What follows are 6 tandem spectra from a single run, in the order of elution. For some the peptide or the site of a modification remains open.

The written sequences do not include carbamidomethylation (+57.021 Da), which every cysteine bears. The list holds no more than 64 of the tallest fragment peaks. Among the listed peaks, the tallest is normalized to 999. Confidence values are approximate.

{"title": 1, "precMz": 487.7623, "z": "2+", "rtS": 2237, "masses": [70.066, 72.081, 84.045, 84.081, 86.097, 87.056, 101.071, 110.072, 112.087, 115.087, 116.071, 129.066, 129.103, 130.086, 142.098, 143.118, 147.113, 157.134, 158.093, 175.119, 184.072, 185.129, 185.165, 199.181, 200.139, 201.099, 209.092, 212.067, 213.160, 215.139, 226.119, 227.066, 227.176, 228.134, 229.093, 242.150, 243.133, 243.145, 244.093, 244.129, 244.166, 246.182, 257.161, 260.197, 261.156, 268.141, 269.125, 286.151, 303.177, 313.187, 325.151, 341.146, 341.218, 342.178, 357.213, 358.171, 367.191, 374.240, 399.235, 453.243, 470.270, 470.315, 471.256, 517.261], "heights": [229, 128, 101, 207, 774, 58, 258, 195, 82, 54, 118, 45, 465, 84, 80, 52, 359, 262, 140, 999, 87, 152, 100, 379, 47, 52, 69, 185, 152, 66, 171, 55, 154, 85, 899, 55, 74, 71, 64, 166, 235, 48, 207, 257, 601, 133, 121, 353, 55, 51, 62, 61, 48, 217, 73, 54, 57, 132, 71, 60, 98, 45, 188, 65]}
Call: LAGPTEATSK, probability 30%
Assignments: imm L/I = 86.10; y1-18 = 129.10; y1 = 147.11; a2 = 157.13; imm P = 70.07; imm K-17 = 84.08; b2 = 185.13; y5(2+) = 268.14; imm E-18 = 84.05; y1-17 = 130.09; y5-18 = 517.26; y7(2+) = 367.19; b3 = 242.15

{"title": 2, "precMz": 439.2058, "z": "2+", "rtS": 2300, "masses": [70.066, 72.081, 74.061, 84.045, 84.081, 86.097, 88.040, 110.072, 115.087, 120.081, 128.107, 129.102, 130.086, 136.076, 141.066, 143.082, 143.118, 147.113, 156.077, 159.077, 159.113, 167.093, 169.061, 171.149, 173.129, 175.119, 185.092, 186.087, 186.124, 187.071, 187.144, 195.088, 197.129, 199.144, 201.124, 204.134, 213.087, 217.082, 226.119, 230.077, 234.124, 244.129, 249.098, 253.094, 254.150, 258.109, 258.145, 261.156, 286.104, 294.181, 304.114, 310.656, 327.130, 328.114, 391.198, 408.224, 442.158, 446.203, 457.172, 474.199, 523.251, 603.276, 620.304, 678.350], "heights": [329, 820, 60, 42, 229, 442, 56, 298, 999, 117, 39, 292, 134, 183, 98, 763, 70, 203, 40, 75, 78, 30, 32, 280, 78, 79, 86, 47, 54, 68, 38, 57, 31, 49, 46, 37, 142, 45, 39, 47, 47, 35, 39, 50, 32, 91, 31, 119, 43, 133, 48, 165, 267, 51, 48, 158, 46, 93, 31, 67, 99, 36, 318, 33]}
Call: AADPDNFK, probability 99%
Modifications: none
Monoisotopic mass: 876.3977 Da
Explained intensity: 57%
Assignments: a2 = 115.09; b2 = 143.08; imm P = 70.07; y5 = 620.30; y1-18 = 129.10; PDN internal = 327.13; imm K-17 = 84.08; y1 = 147.11; y5(2+) = 310.66; y3 = 408.22; DP internal = 213.09; y1-17 = 130.09; y2 = 294.18; imm F = 120.08; y4 = 523.25; b3 = 258.11; DP-28 internal = 185.09; AD-28 internal = 159.08; AD internal = 187.07; PDNF internal = 474.20; imm D = 88.04; DPD internal = 328.11; y3-17 = 391.20; DN internal = 230.08; DPDN internal = 442.16; y5-17 = 603.28

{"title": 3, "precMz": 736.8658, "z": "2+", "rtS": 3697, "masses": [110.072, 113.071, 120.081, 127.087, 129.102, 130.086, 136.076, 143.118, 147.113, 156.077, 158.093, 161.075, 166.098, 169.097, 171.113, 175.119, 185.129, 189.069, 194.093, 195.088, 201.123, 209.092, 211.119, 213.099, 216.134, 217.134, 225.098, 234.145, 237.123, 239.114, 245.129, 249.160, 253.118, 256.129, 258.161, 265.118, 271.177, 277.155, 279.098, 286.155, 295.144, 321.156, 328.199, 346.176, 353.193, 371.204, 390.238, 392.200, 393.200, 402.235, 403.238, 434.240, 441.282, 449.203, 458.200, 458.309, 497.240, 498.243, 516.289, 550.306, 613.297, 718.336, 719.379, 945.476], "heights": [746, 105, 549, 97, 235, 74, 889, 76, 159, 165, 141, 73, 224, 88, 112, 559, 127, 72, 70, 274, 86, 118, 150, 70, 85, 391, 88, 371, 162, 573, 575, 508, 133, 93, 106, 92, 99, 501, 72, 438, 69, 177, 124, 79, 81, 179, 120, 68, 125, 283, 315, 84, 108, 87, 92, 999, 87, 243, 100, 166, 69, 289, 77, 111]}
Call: IYTYENGFIHSK via the M+1 peak, probability 35%
Assignments: imm Y = 136.08; imm H = 110.07; imm F = 120.08; a2 = 249.16; b2 = 277.16; y2 = 234.15; y1-18 = 129.10; y3 = 371.20; y1 = 147.11; y7-17(2+) = 393.20; y2-18 = 216.13; y3-18 = 353.19; y1-17 = 130.09

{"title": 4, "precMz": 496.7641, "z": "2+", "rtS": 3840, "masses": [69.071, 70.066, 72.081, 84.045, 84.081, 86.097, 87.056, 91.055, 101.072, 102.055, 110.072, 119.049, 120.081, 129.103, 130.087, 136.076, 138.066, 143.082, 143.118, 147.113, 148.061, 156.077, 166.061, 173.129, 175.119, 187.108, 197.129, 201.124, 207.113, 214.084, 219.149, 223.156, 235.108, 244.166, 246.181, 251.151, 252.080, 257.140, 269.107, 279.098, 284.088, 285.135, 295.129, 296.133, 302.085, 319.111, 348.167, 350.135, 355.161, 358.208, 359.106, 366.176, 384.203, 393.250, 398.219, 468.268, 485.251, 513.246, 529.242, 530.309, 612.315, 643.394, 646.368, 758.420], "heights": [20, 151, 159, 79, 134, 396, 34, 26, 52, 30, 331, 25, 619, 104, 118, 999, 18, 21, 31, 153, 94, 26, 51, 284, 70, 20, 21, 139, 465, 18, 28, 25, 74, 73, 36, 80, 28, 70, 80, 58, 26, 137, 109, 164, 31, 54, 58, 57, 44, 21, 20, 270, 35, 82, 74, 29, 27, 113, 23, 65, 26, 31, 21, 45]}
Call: AYDIHFVK, probability 85%
Modifications: none
Monoisotopic mass: 991.5127 Da
Explained intensity: 70%
Assignments: imm Y = 136.08; imm F = 120.08; a2 = 207.11; imm L/I = 86.10; imm H = 110.07; DIH internal = 366.18; imm V = 72.08; y1 = 147.11; HF internal = 285.14; imm K-17 = 84.08; y1-17 = 130.09; DIHF internal = 513.25; y1-18 = 129.10; y3 = 393.25; IH internal = 251.15; IHF internal = 398.22; b2 = 235.11; HF-28 internal = 257.14; y4 = 530.31; YD internal = 279.10; b3 = 350.14; y6 = 758.42; y2 = 246.18; HFV internal = 384.20; y5 = 643.39; IH-28 internal = 223.16; YDIH internal = 529.24

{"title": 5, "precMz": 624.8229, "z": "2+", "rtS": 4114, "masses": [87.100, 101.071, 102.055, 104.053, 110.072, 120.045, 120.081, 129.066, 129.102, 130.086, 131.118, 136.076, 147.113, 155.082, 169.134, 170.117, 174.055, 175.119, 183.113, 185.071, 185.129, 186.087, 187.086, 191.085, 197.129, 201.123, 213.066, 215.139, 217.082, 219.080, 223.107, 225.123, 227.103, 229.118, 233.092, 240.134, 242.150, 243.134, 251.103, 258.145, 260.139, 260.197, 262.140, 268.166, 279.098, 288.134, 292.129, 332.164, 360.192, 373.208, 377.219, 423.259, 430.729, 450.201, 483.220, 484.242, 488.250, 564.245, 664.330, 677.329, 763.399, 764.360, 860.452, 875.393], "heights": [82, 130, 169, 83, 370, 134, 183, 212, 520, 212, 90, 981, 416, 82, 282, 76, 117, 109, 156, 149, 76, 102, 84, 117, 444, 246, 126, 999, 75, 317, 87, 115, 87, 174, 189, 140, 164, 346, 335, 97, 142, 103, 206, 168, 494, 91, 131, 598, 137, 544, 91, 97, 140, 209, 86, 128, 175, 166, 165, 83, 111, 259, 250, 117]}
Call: EILQSLNGMDK via the M+1 peak, probability 99%
Modifications: none
Monoisotopic mass: 1246.6227 Da
Explained intensity: 30%
Taxon: Staphylococcus aureus
Assignments: a2 = 215.14; y1-18 = 129.10; y1 = 147.11; b2 = 243.13; y7 = 764.36; y1-17 = 130.09; y4 = 450.20; y2 = 262.14; a1 = 102.06; y5 = 564.25; imm Q = 101.07; y8-17 = 875.39; b2-18 = 225.12; y6 = 677.33; imm M = 104.05

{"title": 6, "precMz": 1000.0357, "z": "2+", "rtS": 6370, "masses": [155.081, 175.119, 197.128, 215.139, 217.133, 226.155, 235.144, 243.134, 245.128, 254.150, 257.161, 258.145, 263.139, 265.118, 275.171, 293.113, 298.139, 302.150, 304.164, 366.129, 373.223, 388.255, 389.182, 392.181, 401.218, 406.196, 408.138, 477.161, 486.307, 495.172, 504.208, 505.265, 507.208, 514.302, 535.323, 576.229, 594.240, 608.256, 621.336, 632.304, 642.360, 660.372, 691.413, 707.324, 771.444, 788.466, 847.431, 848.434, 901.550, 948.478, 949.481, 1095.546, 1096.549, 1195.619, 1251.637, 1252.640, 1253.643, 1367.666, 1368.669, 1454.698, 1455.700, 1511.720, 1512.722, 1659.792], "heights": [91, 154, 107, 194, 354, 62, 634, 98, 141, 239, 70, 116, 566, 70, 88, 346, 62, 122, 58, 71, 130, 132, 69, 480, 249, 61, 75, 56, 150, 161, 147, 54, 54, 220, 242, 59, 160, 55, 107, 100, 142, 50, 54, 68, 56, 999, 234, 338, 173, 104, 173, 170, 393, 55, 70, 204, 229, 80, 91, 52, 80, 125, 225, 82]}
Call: VYEISDYEVIPGVFLQK, probability 90%
Modifications: none
Monoisotopic mass: 1998.0350 Da
Explained intensity: 49%
Assignments: y7 = 788.47; a2 = 235.14; b2 = 263.14; b3 = 392.18; PGVF internal = 401.22; y4 = 535.32; PGV internal = 254.15; PGVFL internal = 514.30; y8 = 901.55; SDYE internal = 495.17; PGVFLQ internal = 642.36; b2-18 = 245.13; y3 = 388.26; y2-17 = 258.15; y2 = 275.17; DYE internal = 408.14; SDY internal = 366.13; y2-18 = 257.16; b6 = 707.32; YEI internal = 406.20; GVF internal = 304.16; y7-17 = 771.44; y6 = 691.41; b4 = 505.27; DYEV internal = 507.21

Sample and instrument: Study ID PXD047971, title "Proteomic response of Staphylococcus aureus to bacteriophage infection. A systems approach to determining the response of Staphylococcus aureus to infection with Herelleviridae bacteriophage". Organism of origin: Staphylococcus aureus. The study asks how a phage-resistant clinical Staphylococcus aureus strain of sequence type 239 responds to infection with a Herelleviridae phage. Exponential cultures were either infected with phage vB_SauM-515A1 at MOI 10 or left uninfected for 30 min, in three biological replicates, and analysed by proteomics alongside transcriptomics. Enzyme used for proteolysis: trypsin. Source instrument: Q Exactive HF.